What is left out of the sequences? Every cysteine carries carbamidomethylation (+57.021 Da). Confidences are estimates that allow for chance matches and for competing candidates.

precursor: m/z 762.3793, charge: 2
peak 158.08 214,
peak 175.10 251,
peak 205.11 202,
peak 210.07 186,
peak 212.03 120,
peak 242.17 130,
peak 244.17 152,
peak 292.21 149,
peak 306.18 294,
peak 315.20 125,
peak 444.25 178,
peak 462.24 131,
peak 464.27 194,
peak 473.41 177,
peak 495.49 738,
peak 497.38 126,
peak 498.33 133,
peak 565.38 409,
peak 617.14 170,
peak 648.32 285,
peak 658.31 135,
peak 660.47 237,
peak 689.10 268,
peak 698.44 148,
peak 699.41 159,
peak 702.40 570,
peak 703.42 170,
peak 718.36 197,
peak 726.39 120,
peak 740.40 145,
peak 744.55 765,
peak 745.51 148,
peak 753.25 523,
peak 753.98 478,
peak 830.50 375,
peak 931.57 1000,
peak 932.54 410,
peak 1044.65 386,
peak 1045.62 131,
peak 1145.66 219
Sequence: FGSSTITQHTTTSR - 99%
PTMs: none
Elemental formula: C63H102N20O24
Calculated monoisotopic mass: 1522.7376 Da
Error: +4.2 ppm
Share of listed intensity explained: 56%
Bond coverage: 11 of 13
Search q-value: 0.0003
From protein: Uncharacterized protein (Tb07.13M20.300, Q57YB5)
Species: Trypanosoma brucei
Observed mass: 1522.744 Da
Order not fixed by the main ion series: T11-S13
Peak assignments:
peak 158.08 214 "y1-NH3",
peak 175.10 251 "y1",
peak 205.11 202 "b2",
peak 210.07 186 "?",
peak 212.03 120 "?",
peak 242.17 130 "?",
peak 244.17 152 "y2-H2O",
peak 292.21 149 "b3",
peak 306.18 294 "?",
peak 315.20 125 "?",
peak 444.25 178 "?",
peak 462.24 131 "b5-H2O",
peak 464.27 194 "y4",
peak 473.41 177 "?",
peak 495.49 738 "?",
peak 497.38 126 "?",
peak 498.33 133 "?",
peak 565.38 409 "y5",
peak 617.14 170 "y11(2+)",
peak 648.32 285 "?",
peak 658.31 135 "?",
peak 660.47 237 "y12(2+)",
peak 689.10 268 "y13(2+)",
peak 698.44 148 "?",
peak 699.41 159 "?",
peak 702.40 570 "y6",
peak 703.42 170 "y6 13C",
peak 718.36 197 "?",
peak 726.39 120 "?",
peak 740.40 145 "?",
peak 744.55 765 "?",
peak 745.51 148 "?",
peak 753.25 523 "precursor-H2O(2+)",
peak 753.98 478 "?",
peak 830.50 375 "y7",
peak 931.57 1000 "y8",
peak 932.54 410 "y8 13C",
peak 1044.65 386 "y9",
peak 1045.62 131 "y9 13C",
peak 1145.66 219 "y10"

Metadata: Sampled organism(s): Trypanosoma brucei. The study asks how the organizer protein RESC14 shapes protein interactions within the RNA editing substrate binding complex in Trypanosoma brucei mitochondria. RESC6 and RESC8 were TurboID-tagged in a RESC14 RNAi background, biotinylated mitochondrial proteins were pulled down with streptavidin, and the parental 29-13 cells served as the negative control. The sample: strain: procyclic form 29-13; material: mitochondrial extract; extract: streptavidin pulldown of biotinylated proteins; genotype: RESC6-TurboID, RESC14 RNAi. Digest: trypsin. The measurements used Orbitrap Fusion Lumos as the mass spectrometer and HCD for fragmentation. Low-resolution MS/MS; allow 0.5 m/z on fragment masses.